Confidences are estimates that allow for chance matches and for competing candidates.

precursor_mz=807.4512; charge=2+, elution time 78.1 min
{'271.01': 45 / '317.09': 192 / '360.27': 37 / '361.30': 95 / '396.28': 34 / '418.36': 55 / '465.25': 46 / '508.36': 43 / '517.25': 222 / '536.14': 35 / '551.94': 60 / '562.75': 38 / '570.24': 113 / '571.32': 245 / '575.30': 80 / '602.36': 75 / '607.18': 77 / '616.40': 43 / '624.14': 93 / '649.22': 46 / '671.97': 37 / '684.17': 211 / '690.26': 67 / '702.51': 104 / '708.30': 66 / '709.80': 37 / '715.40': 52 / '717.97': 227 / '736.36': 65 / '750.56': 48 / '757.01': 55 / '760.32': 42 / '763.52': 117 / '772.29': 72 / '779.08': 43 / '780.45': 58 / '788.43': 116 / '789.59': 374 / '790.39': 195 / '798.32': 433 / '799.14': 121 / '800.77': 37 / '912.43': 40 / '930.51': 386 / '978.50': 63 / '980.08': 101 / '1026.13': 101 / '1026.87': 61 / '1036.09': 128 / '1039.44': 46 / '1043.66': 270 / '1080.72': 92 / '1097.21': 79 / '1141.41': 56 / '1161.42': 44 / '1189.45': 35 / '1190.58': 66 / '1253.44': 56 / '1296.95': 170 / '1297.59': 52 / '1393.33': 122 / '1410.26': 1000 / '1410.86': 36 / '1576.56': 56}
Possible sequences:
1. [Gln->pyro-Glu]-QVVNFINSIVAEIGK (0.99)
Chemical formula: C74H120N18O22 | Mass error: +3.3 ppm | Share of listed intensity explained: 28% | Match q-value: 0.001 | Source protein: Polyribonucleotide nucleotidyltransferase (pnp, A0A1M6CEG3) | Residues: 212-226 | Organism: Butyrivibrio fibrisolvens | Neutral mass: 1612.888 Da | Residues whose order the peaks leave open: Q1-V2, V3-N4, N7-I9, A11-E12, G14-K15
Marked peaks: 317.09 y3; 517.25 y5; 616.40 y6; 930.51 y9; 1043.66 y10; 1190.58 y11; 702.51 y13++; 571.32 b5; 684.17 b6; 1297.59 b12; 1410.86 b13; 912.43 y9-H2O; 780.45 b7-H2O; 1080.72 b10-NH3; 396.28 a4

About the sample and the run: Experimental condition: medium: YCFA medium. The protein sample was treated with trypsin for digestion. Fragmentation was carried out by CID. Fragment tolerance: 0.5 m/z.